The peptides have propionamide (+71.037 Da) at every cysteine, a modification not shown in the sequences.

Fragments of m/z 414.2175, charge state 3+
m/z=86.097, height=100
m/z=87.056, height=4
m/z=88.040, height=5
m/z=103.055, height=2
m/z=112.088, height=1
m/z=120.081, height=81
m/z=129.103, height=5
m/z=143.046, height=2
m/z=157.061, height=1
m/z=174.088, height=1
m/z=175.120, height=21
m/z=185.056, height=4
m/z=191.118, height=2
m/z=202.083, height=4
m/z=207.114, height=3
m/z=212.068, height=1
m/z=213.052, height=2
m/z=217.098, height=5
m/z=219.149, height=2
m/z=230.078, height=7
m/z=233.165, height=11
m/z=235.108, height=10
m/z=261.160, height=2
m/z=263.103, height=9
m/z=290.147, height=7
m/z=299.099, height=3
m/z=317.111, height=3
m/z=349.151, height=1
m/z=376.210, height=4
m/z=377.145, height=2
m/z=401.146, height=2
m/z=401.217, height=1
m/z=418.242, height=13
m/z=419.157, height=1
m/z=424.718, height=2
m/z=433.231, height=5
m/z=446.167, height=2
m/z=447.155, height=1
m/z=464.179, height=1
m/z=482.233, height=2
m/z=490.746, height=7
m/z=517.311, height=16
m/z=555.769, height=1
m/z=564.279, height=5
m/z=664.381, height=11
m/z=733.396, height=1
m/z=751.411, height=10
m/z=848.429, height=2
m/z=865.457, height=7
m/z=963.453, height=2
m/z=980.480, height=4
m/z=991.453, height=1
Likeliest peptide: IFDIREEYR
Match confidence: 0.95
Competing matches: none close
Mods: none
Chemical formula: C56H85N15O17
Monoisotopic mass: 1239.6248 Da
Explained intensity: 69%
Backbone bonds with an ion: 4 of 8
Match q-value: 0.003
Protein: Androglobin (ADGB, Q8N7X0)
Observed mass: 1239.631 Da
Identified fragments:
m/z=86.097, height=100, annotation=imm. L/I
m/z=87.056, height=4, annotation=?
m/z=88.040, height=5, annotation=imm. D
m/z=103.055, height=2, annotation=?
m/z=112.088, height=1, annotation=imm. R-17
m/z=120.081, height=81, annotation=imm. F
m/z=129.103, height=5, annotation=?
m/z=143.046, height=2, annotation=?
m/z=157.061, height=1, annotation=?
m/z=174.088, height=1, annotation=?
m/z=175.120, height=21, annotation=y1
m/z=185.056, height=4, annotation=?
m/z=191.118, height=2, annotation=?
m/z=202.083, height=4, annotation=?
m/z=207.114, height=3, annotation=?
m/z=212.068, height=1, annotation=?
m/z=213.052, height=2, annotation=?
m/z=217.098, height=5, annotation=?
m/z=219.149, height=2, annotation=?
m/z=230.078, height=7, annotation=?
m/z=233.165, height=11, annotation=a2
m/z=235.108, height=10, annotation=internal FD-28
m/z=261.160, height=2, annotation=b2
m/z=263.103, height=9, annotation=internal FD
m/z=290.147, height=7, annotation=?
m/z=299.099, height=3, annotation=?
m/z=317.111, height=3, annotation=?
m/z=349.151, height=1, annotation=?
m/z=376.210, height=4, annotation=?
m/z=377.145, height=2, annotation=?
m/z=401.146, height=2, annotation=?
m/z=401.217, height=1, annotation=?
m/z=418.242, height=13, annotation=?
m/z=419.157, height=1, annotation=?
m/z=424.718, height=2, annotation=y6-17(2+)
m/z=433.231, height=5, annotation=y6(2+)
m/z=446.167, height=2, annotation=?
m/z=447.155, height=1, annotation=?
m/z=464.179, height=1, annotation=?
m/z=482.233, height=2, annotation=y7-17(2+)
m/z=490.746, height=7, annotation=y7(2+)
m/z=517.311, height=16, annotation=?
m/z=555.769, height=1, annotation=y8-17(2+)
m/z=564.279, height=5, annotation=y8(2+)
m/z=664.381, height=11, annotation=?
m/z=733.396, height=1, annotation=?
m/z=751.411, height=10, annotation=?
m/z=848.429, height=2, annotation=y6-17
m/z=865.457, height=7, annotation=y6
m/z=963.453, height=2, annotation=y7-17
m/z=980.480, height=4, annotation=y7
m/z=991.453, height=1, annotation=?

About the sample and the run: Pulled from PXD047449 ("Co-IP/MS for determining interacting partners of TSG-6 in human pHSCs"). Origin (species): Homo sapiens. Conditions of this sample: material: primary hepatic stellate cells; treatment: vehicle (PBS); time: 2 h; extract: anti-His tag co-immunoprecipitation. The sample was digested using trypsin. Recorded with HCD fragmentation (instrument: Orbitrap Fusion).